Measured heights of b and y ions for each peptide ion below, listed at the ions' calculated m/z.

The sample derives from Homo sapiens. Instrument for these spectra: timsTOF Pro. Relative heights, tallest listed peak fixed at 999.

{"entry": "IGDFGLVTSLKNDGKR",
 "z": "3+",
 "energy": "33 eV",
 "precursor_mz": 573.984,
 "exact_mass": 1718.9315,
 "MZ": [360.235, 490.230, 589.305, 644.373, 717.400, 775.420, 803.931, 917.516, 1003.546, 1018.564, 1117.632],
 "abundance": [419, 241, 586, 603, 517, 230, 597, 999, 304, 431, 247],
 "label": ["y3", "b5", "y5", "y12++", "y6", "y14++", "y15++", "y8", "b10", "y9", "y10"]}

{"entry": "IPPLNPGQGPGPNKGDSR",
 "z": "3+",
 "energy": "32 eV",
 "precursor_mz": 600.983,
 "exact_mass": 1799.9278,
 "MZ": [308.197, 535.324, 633.813, 676.337, 690.834, 747.376, 795.903, 830.411, 844.429, 874.478, 984.486],
 "abundance": [859, 320, 749, 470, 633, 529, 999, 511, 871, 110, 139],
 "label": ["b3", "b5", "y13++", "y6", "y14++", "y15++", "y16++", "y8", "y17++", "b9", "y10"]}

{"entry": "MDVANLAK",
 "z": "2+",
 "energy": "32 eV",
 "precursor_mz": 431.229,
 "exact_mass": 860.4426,
 "MZ": [331.234, 445.277, 516.314, 615.382, 730.409],
 "abundance": [780, 999, 809, 752, 523],
 "label": ["y3", "y4", "y5", "y6", "y7"]}

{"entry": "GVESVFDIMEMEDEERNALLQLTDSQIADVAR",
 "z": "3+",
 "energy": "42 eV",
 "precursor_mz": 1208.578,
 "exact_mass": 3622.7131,
 "MZ": [246.156, 345.224, 373.172, 460.251, 472.240, 531.289, 619.309, 644.373, 734.336, 772.431, 847.420, 974.490, 1041.443, 1075.538, 1097.985, 1154.527, 1188.622, 1193.596, 1275.099, 1316.680, 1547.223],
 "abundance": [999, 686, 886, 756, 764, 791, 739, 756, 834, 704, 417, 599, 878, 417, 634, 591, 947, 643, 478, 443, 182],
 "label": ["y2", "y3", "b4", "y4", "b5", "y5", "b6", "y6", "b7", "y7", "b8", "y9", "b18++", "y10", "b19++", "b20++", "y11", "y21++", "b22++", "y12", "b27++"]}

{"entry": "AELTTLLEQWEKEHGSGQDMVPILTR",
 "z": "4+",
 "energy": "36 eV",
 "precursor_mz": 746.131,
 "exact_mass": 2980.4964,
 "MZ": [201.087, 276.167, 300.197, 314.171, 389.251, 415.219, 415.252, 502.335, 516.266, 599.388, 629.350, 637.332, 698.456, 705.862, 742.435, 786.401, 829.496, 834.430, 854.931, 871.477, 883.441, 898.952, 926.957, 944.523, 955.468, 991.991, 999.536, 1019.497, 1056.021, 1072.582, 1077.011, 1120.542, 1129.603, 1142.531, 1177.084, 1185.615, 1192.065, 1216.635, 1233.626, 1284.150, 1314.658, 1334.674],
 "abundance": [66, 50, 235, 27, 168, 135, 40, 208, 37, 999, 69, 63, 86, 109, 36, 42, 23, 64, 53, 32, 43, 43, 81, 39, 68, 57, 66, 45, 22, 47, 264, 61, 27, 101, 74, 17, 63, 31, 48, 67, 39, 49],
 "label": ["b2", "y2", "y5++", "b3", "y3", "b4", "y7++", "y4", "b5", "y5", "b6", "y12++", "y6", "y13++", "b7", "b13++", "y7", "y15++", "b14++", "b8", "b15++", "y16++", "b16++", "y8", "b17++", "y17++", "b9", "b18++", "y18++", "y9", "b19++", "y19++", "y10", "b20++", "y20++", "b10", "b21++", "y11", "y21++", "y22++", "b11", "y23++"]}

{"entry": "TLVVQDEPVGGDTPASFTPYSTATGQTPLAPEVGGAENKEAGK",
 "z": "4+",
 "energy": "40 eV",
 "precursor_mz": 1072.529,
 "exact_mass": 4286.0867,
 "MZ": [314.207, 413.276, 480.741, 656.361, 735.383, 785.404, 898.463, 926.974, 977.497, 981.525, 1013.016, 1038.547, 1063.540, 1188.585, 1237.114, 1285.638, 1311.643],
 "abundance": [470, 362, 443, 999, 49, 610, 389, 529, 373, 211, 561, 454, 427, 659, 437, 373, 243],
 "label": ["b3", "b4", "y10++", "b6", "y15++", "b7", "y18++", "y19++", "y20++", "b9", "y21++", "b10", "y22++", "y12", "y25++", "y13", "b13"]}

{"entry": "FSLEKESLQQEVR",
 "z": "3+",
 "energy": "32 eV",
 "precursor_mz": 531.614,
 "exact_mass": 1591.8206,
 "MZ": [274.187, 531.289, 558.804, 623.325, 659.347, 821.404, 859.463, 988.506, 1116.601, 1245.643],
 "abundance": [906, 507, 878, 863, 421, 307, 999, 720, 314, 264],
 "label": ["y2", "y4", "y9++", "y10++", "y5", "b7", "y7", "y8", "y9", "y10"]}

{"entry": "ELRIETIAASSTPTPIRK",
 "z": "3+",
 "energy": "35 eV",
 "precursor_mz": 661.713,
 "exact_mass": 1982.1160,
 "MZ": [356.229, 428.250, 463.769, 499.287, 513.351, 542.803, 564.822, 614.398, 711.451, 742.409, 812.499, 855.493, 899.531, 926.531, 927.544, 986.563, 997.568, 1057.600, 1084.600, 1171.632, 1272.679],
 "abundance": [999, 884, 884, 142, 385, 763, 614, 371, 648, 385, 398, 344, 580, 317, 304, 500, 378, 506, 378, 554, 648],
 "label": ["y6++", "b7++", "b8++", "b9++", "y4", "b10++", "y11++", "y5", "y6", "b6", "y7", "b7", "y8", "b8", "y17++", "y9", "b9", "y10", "b10", "b11", "b12"]}

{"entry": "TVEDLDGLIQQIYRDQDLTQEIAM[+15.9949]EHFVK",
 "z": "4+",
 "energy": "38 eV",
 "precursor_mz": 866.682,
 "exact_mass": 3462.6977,
 "MZ": [330.179, 393.250, 445.193, 558.277, 624.308, 673.304, 730.325, 731.374, 806.387, 877.424, 1070.012, 1119.550, 1126.554, 1190.584, 1247.609, 1254.613, 1461.741],
 "abundance": [659, 611, 921, 116, 873, 912, 310, 621, 378, 999, 640, 495, 873, 699, 262, 776, 795],
 "label": ["y5++", "y3", "b4", "b5", "y10++", "b6", "b7", "y12++", "y6", "y7", "y17++", "y9", "y18++", "y19++", "y10", "y20++", "y12"]}

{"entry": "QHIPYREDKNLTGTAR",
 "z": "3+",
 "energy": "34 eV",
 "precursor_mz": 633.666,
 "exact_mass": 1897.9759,
 "MZ": [404.225, 505.273, 630.836, 712.368, 760.894, 860.495],
 "abundance": [464, 184, 687, 503, 999, 496],
 "label": ["y4", "y5", "y11++", "y12++", "y13++", "y8"]}

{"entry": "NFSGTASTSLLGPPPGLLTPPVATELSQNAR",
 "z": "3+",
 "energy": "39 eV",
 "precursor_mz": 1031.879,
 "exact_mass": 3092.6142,
 "MZ": [488.258, 575.290, 641.841, 665.289, 688.374, 692.365, 766.337, 853.369, 882.486, 918.464, 931.013, 966.453, 979.539, 989.501, 1008.050, 1079.537, 1088.569, 1136.558, 1164.650, 1185.622, 1233.611, 1258.690, 1282.675, 1344.732, 1373.243, 1383.723, 1427.717, 1496.807],
 "abundance": [138, 155, 999, 119, 143, 126, 151, 117, 138, 21, 200, 166, 43, 177, 138, 173, 164, 132, 202, 83, 96, 134, 147, 19, 60, 134, 134, 128],
 "label": ["y4", "y5", "y12++", "b7", "y6", "y13++", "b8", "b9", "y17++", "y8", "y18++", "b10", "y19++", "y9", "y20++", "b11", "y10", "b12", "y23++", "y11", "b13", "y25++", "y12", "y27++", "y28++", "y13", "b15", "y14"]}

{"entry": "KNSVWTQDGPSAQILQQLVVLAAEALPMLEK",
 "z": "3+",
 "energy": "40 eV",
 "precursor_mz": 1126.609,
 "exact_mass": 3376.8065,
 "MZ": [617.333, 730.417, 801.454, 877.447, 941.476, 1001.534, 1097.087, 1224.666, 1289.187, 1324.706, 1381.248, 1399.660],
 "abundance": [651, 790, 581, 511, 825, 825, 720, 779, 999, 232, 105, 139],
 "label": ["y5", "y6", "y7", "b16++", "b17++", "y9", "b20++", "b23++", "b24++", "b25++", "b26++", "b13"]}

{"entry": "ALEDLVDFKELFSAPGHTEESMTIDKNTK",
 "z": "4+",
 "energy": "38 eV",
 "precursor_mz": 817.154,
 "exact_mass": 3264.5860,
 "MZ": [314.171, 362.203, 429.198, 490.298, 519.268, 542.282, 583.790, 756.377, 819.457, 844.401, 879.920, 923.436, 935.473, 996.970, 1031.541, 1118.034, 1160.583, 1182.081, 1255.615],
 "abundance": [603, 811, 448, 370, 999, 324, 396, 448, 143, 435, 422, 629, 318, 480, 389, 435, 298, 428, 564],
 "label": ["b3", "y3", "b4", "y4", "y9++", "b5", "y10++", "b7", "y7", "y15++", "y16++", "y17++", "b17++", "y18++", "b9", "y20++", "b10", "y21++", "y22++"]}

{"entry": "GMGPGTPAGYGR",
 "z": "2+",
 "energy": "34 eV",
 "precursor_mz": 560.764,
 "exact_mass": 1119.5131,
 "MZ": [395.204, 452.225, 501.213, 523.262, 620.315, 721.363, 778.384, 875.437, 932.458],
 "abundance": [125, 164, 71, 61, 999, 151, 160, 194, 119],
 "label": ["y3", "y4", "b6", "y5", "y6", "y7", "y8", "y9", "y10"]}